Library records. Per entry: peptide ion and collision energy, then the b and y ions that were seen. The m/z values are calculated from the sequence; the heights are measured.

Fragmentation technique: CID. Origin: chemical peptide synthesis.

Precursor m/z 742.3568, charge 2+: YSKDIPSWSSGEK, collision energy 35
```
MZ=251.103|INT=1 [b2];
MZ=276.155|INT=1 [y2];
MZ=333.177|INT=1 [y3];
MZ=347.164|INT=1 [y6^2];
MZ=379.198|INT=2 [b3];
MZ=390.680|INT=1 [y7^2];
MZ=396.200|INT=1 [b7^2];
MZ=420.209|INT=1 [y4];
MZ=489.240|INT=1 [b8^2];
MZ=494.225|INT=11 [b4];
MZ=495.748|INT=1 [y9^2];
MZ=507.241|INT=4 [y5];
MZ=553.262|INT=1 [y10^2];
MZ=576.272|INT=1 [b10^2];
MZ=607.309|INT=39 [b5];
MZ=617.309|INT=30 [y11^2];
MZ=660.825|INT=9 [y12^2];
MZ=669.304|INT=1 [b12^2];
MZ=693.320|INT=2 [y6];
MZ=704.361|INT=1 [b6];
MZ=780.352|INT=4 [y7];
MZ=791.393|INT=1 [b7];
MZ=877.405|INT=100 [y8];
MZ=977.473|INT=3 [b8];
MZ=990.489|INT=16 [y9];
MZ=1064.505|INT=1 [b9];
MZ=1105.516|INT=22 [y10];
MZ=1151.537|INT=1 [b10];
MZ=1208.558|INT=1 [b11];
MZ=1233.611|INT=1 [y11];
MZ=1320.643|INT=1 [y12];
MZ=1337.601|INT=2 [b12]
```

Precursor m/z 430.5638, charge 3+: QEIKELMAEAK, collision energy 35
```
MZ=147.113|INT=3 [y1];
MZ=209.618|INT=5 [y4^2];
MZ=218.150|INT=69 [y2];
MZ=250.147|INT=1 [b4^2];
MZ=258.108|INT=6 [b2];
MZ=275.139|INT=18 [y5^2];
MZ=314.669|INT=1 [b5^2];
MZ=331.681|INT=4 [y6^2];
MZ=347.193|INT=10 [y3];
MZ=371.193|INT=10 [b3];
MZ=371.211|INT=10 [b6^2];
MZ=396.202|INT=3 [y7^2];
MZ=418.230|INT=100 [y4];
MZ=436.731|INT=1 [b7^2];
MZ=460.250|INT=31 [y8^2];
MZ=472.250|INT=1 [b8^2];
MZ=499.287|INT=2 [b4];
MZ=516.792|INT=34 [y9^2];
MZ=536.771|INT=18 [b9^2];
MZ=549.270|INT=76 [y5];
MZ=572.289|INT=4 [b10^2];
MZ=581.313|INT=5 [y10^2];
MZ=628.330|INT=3 [b5];
MZ=662.354|INT=4 [y6];
MZ=741.414|INT=1 [b6];
MZ=791.397|INT=4 [y7];
MZ=872.455|INT=1 [b7];
MZ=943.492|INT=1 [b8]
```

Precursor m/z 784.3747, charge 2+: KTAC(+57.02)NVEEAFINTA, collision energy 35
```
MZ=301.187|INT=1 [b3];
MZ=305.146|INT=7 [y3];
MZ=402.189|INT=1 [b7^2];
MZ=418.230|INT=5 [y4];
MZ=461.218|INT=1 [b4];
MZ=502.229|INT=1 [b9^2];
MZ=565.298|INT=9 [y5];
MZ=575.261|INT=3 [b5];
MZ=575.763|INT=3 [b10^2];
MZ=632.306|INT=15 [b11^2];
MZ=636.335|INT=4 [y6];
MZ=674.329|INT=11 [b6];
MZ=689.327|INT=19 [b12^2];
MZ=739.851|INT=100 [b13^2];
MZ=765.378|INT=5 [y7];
MZ=803.372|INT=8 [b7];
MZ=894.420|INT=6 [y8];
MZ=932.414|INT=10 [b8];
MZ=993.489|INT=1 [y9];
MZ=1003.451|INT=20 [b9];
MZ=1107.532|INT=1 [y10];
MZ=1150.520|INT=33 [b10];
MZ=1263.604|INT=42 [b11];
MZ=1267.562|INT=1 [y11];
MZ=1338.599|INT=1 [y12];
MZ=1377.647|INT=3 [b12]
```

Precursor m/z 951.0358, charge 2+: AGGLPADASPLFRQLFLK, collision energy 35
```
MZ=299.171|INT=3 [b4];
MZ=396.224|INT=2 [b5];
MZ=407.265|INT=10 [y3];
MZ=467.261|INT=2 [b6];
MZ=520.349|INT=3 [y4];
MZ=581.361|INT=2 [y9^2];
MZ=582.288|INT=19 [b7];
MZ=627.336|INT=2 [b13^2];
MZ=648.408|INT=3 [y5];
MZ=653.325|INT=5 [b8];
MZ=660.395|INT=27 [y11^2];
MZ=691.365|INT=4 [b14^2];
MZ=717.909|INT=8 [y12^2];
MZ=740.357|INT=5 [b9];
MZ=801.954|INT=100 [y14^2];
MZ=804.509|INT=16 [y6];
MZ=821.441|INT=15 [b16^2];
MZ=837.410|INT=2 [b10];
MZ=877.983|INT=7 [b17^2];
MZ=887.007|INT=30 [y16^2];
MZ=915.517|INT=8 [y17^2];
MZ=1064.661|INT=2 [y8];
MZ=1097.563|INT=3 [b12];
MZ=1161.714|INT=53 [y9];
MZ=1248.746|INT=26 [y10];
MZ=1253.664|INT=9 [b13];
MZ=1319.783|INT=76 [y11];
MZ=1381.722|INT=7 [b14];
MZ=1434.810|INT=11 [y12];
MZ=1494.806|INT=22 [b15];
MZ=1505.848|INT=5 [y13];
MZ=1602.900|INT=33 [y14];
MZ=1641.875|INT=18 [b16];
MZ=1754.959|INT=5 [b17];
MZ=1773.006|INT=2 [y16];
MZ=1830.027|INT=1 [y17]
```

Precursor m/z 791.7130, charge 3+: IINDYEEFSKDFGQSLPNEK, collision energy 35
```
MZ=227.175|INT=1 [b2];
MZ=244.129|INT=1 [y4^2];
MZ=276.155|INT=1 [y2];
MZ=341.218|INT=2 [b3];
MZ=344.187|INT=1 [y6^2];
MZ=390.198|INT=1 [y3];
MZ=408.217|INT=1 [y7^2];
MZ=436.727|INT=1 [y8^2];
MZ=456.245|INT=1 [b4];
MZ=487.251|INT=16 [y4];
MZ=510.261|INT=1 [y9^2];
MZ=600.335|INT=6 [y5];
MZ=619.309|INT=2 [b5];
MZ=620.298|INT=1 [b10^2];
MZ=631.822|INT=3 [y11^2];
MZ=675.338|INT=5 [y12^2];
MZ=677.812|INT=3 [b11^2];
MZ=687.367|INT=12 [y6];
MZ=748.351|INT=6 [b6];
MZ=748.873|INT=6 [y13^2];
MZ=751.346|INT=4 [b12^2];
MZ=779.857|INT=4 [b13^2];
MZ=813.394|INT=5 [y14^2];
MZ=815.426|INT=3 [y7];
MZ=843.886|INT=4 [b14^2];
MZ=872.447|INT=29 [y8];
MZ=877.915|INT=6 [y15^2];
MZ=887.402|INT=7 [b15^2];
MZ=959.447|INT=8 [y16^2];
MZ=1016.960|INT=12 [y17^2];
MZ=1019.516|INT=2 [y9];
MZ=1024.462|INT=2 [b8];
MZ=1049.492|INT=1 [b18^2];
MZ=1073.982|INT=100 [y18^2];
MZ=1111.494|INT=1 [b9];
MZ=1114.013|INT=2 [b19^2];
MZ=1130.524|INT=6 [y19^2];
MZ=1134.543|INT=2 [y10];
MZ=1239.589|INT=1 [b10];
MZ=1354.616|INT=3 [b11];
MZ=1496.738|INT=1 [y13];
MZ=1501.685|INT=1 [b12];
MZ=1558.706|INT=1 [b13];
MZ=1686.765|INT=1 [b14];
MZ=1773.797|INT=1 [b15];
MZ=1886.881|INT=1 [b16]
```

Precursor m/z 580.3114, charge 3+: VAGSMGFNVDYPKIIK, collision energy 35
```
MZ=171.113|INT=2 [b2];
MZ=187.144|INT=1 [y3^2];
MZ=228.134|INT=1 [b3];
MZ=251.192|INT=1 [y4^2];
MZ=260.197|INT=1 [y2];
MZ=315.166|INT=1 [b4];
MZ=373.281|INT=1 [y3];
MZ=381.250|INT=1 [y6^2];
MZ=438.763|INT=1 [y7^2];
MZ=446.207|INT=1 [b5];
MZ=488.297|INT=1 [y8^2];
MZ=503.228|INT=1 [b6];
MZ=545.319|INT=1 [y9^2];
MZ=598.429|INT=1 [y5];
MZ=618.853|INT=2 [y10^2];
MZ=647.364|INT=13 [y11^2];
MZ=683.827|INT=1 [b13^2];
MZ=712.884|INT=11 [y12^2];
MZ=740.369|INT=1 [b14^2];
MZ=756.400|INT=5 [y13^2];
MZ=761.492|INT=2 [y6];
MZ=764.340|INT=1 [b8];
MZ=784.911|INT=100 [y14^2];
MZ=796.911|INT=1 [b15^2];
MZ=820.429|INT=24 [y15^2];
MZ=863.408|INT=1 [b9];
MZ=876.519|INT=1 [y7];
MZ=975.587|INT=1 [y8];
MZ=978.435|INT=1 [b10];
MZ=1089.630|INT=1 [y9];
MZ=1141.498|INT=1 [b11];
MZ=1293.720|INT=1 [y11];
MZ=1424.761|INT=1 [y12]
```

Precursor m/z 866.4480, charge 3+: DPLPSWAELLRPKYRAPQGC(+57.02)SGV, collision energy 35
```
MZ=262.140|INT=2 [y3];
MZ=326.171|INT=36 [b3];
MZ=422.170|INT=2 [y4];
MZ=423.224|INT=4 [b4];
MZ=466.224|INT=2 [y9^2];
MZ=479.192|INT=3 [y5];
MZ=510.256|INT=4 [b5];
MZ=607.250|INT=3 [y6];
MZ=611.803|INT=4 [y11^2];
MZ=639.846|INT=9 [b11^2];
MZ=660.330|INT=10 [y12^2];
MZ=688.372|INT=4 [b12^2];
MZ=696.335|INT=8 [b6];
MZ=704.303|INT=6 [y7];
MZ=738.380|INT=28 [y13^2];
MZ=752.420|INT=21 [b13^2];
MZ=767.372|INT=17 [b7];
MZ=775.340|INT=8 [y8];
MZ=794.922|INT=28 [y14^2];
MZ=833.951|INT=28 [b14^2];
MZ=851.464|INT=28 [y15^2];
MZ=896.415|INT=7 [b8];
MZ=912.002|INT=3 [b15^2];
MZ=915.986|INT=24 [y16^2];
MZ=931.441|INT=2 [y9];
MZ=947.520|INT=4 [b16^2];
MZ=951.504|INT=89 [y17^2];
MZ=996.047|INT=4 [b17^2];
MZ=1009.499|INT=4 [b9];
MZ=1044.544|INT=71 [y18^2];
MZ=1060.076|INT=7 [b18^2];
MZ=1088.060|INT=100 [y19^2];
MZ=1088.587|INT=100 [b19^2];
MZ=1094.505|INT=7 [y10];
MZ=1122.583|INT=5 [b10];
MZ=1168.602|INT=2 [b20^2];
MZ=1193.128|INT=64 [y21^2];
MZ=1222.600|INT=2 [y11];
MZ=1240.629|INT=3 [b22^2];
MZ=1241.655|INT=1 [y22^2];
MZ=1278.684|INT=2 [b11];
MZ=1319.652|INT=15 [y12];
MZ=1375.737|INT=1 [b12];
MZ=1475.754|INT=1 [y13];
MZ=1701.922|INT=1 [y15];
MZ=1830.964|INT=1 [y16]
```

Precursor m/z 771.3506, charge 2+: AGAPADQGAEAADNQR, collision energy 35
```
MZ=297.156|INT=1 [b4];
MZ=303.178|INT=1 [y2];
MZ=368.193|INT=2 [b5];
MZ=417.220|INT=7 [y3];
MZ=466.215|INT=1 [y9^2];
MZ=483.220|INT=4 [b6];
MZ=532.247|INT=10 [y4];
MZ=587.758|INT=1 [y11^2];
MZ=603.284|INT=11 [y5];
MZ=611.278|INT=3 [b7];
MZ=623.276|INT=1 [y12^2];
MZ=668.300|INT=1 [b8];
MZ=671.803|INT=100 [y13^2];
MZ=674.322|INT=15 [y6];
MZ=707.321|INT=13 [y14^2];
MZ=735.832|INT=1 [y15^2];
MZ=739.337|INT=3 [b9];
MZ=803.364|INT=10 [y7];
MZ=868.380|INT=5 [b10];
MZ=874.401|INT=5 [y8];
MZ=931.423|INT=18 [y9];
MZ=939.417|INT=4 [b11];
MZ=1010.454|INT=4 [b12];
MZ=1059.481|INT=10 [y10];
MZ=1125.481|INT=3 [b13];
MZ=1174.508|INT=6 [y11];
MZ=1239.524|INT=1 [b14];
MZ=1245.545|INT=1 [y12];
MZ=1342.598|INT=1 [y13];
MZ=1367.582|INT=1 [b15];
MZ=1413.635|INT=1 [y14];
MZ=1470.657|INT=1 [y15]
```